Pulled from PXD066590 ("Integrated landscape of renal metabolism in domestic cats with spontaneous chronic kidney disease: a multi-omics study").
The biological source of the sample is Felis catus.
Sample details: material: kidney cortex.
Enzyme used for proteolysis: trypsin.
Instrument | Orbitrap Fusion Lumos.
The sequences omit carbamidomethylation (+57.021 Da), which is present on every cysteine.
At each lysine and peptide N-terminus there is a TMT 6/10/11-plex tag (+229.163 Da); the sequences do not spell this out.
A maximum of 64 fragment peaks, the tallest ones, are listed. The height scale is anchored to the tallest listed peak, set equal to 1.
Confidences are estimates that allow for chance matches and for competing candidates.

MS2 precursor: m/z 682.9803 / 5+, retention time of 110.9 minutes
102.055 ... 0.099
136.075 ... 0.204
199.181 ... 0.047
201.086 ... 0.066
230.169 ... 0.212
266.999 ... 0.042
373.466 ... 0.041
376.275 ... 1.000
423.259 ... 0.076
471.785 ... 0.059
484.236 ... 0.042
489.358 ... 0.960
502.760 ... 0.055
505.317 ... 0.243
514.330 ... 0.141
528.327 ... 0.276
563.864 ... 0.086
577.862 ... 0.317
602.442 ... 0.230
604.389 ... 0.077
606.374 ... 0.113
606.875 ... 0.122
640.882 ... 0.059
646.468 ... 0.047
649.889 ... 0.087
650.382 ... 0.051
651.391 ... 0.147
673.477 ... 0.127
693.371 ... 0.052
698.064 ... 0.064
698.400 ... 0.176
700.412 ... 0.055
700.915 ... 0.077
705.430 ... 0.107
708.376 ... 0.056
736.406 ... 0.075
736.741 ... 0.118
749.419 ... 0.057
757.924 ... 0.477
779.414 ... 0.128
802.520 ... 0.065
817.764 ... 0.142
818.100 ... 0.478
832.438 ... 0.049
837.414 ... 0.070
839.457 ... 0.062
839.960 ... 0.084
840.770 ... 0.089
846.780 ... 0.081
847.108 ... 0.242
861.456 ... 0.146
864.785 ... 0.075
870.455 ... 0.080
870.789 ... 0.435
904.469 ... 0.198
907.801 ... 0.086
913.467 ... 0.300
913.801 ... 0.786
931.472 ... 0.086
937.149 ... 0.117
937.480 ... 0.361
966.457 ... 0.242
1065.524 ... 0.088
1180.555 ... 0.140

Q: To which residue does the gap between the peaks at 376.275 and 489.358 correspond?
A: That is a gap of 113.083, so it matches leucine or isoleucine (L/I) (residue mass 113.084).

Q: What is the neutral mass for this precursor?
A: Evaluating 5 × (m/z − 1.00728) gives 3409.865 Da.

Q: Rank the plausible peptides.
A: EKEPIVGSTDYGKDEDSAEALLK [near certain]

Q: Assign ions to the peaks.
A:
376.275 y1
489.358 y2
913.801 b19+++ M+1
757.924 b10++
937.480 b20+++ M+1
577.862 b6++
913.467 b19+++
528.327 b5++
602.442 y3
230.169 whole tag
136.075 immonium Y
817.764 b16+++
673.477 y4
606.875 b7++ M+1
736.741 b14+++ M+1
937.149 b20+++
606.374 b7++
102.055 immonium E
649.889 b8++
839.960 b11++ M+1
846.780 b17+++
870.455 b18+++
700.915 b9++ M+1
423.259 b3++
736.406 b14+++
201.086 int(AE)
802.520 y5
698.064 b13+++
839.457 b11++
471.785 b4++
640.882 b8-H2O++
749.419 b10-NH3++
700.412 b9++
693.371 int(DYGK)

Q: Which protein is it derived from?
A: Spectrin alpha, non-erythrocytic 1 (SPTAN1, A0ABI8AFI9), residues 908 to 930.

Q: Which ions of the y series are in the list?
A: y1, y2, y3, y4 and y5.

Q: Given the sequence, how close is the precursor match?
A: Computed m/z 682.9801, giving +0.3 ppm error.

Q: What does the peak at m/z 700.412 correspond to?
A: m/z: 700.412 | Ion: b9++ | Description: the first 9 residues (EKEPIVGST), charge 2+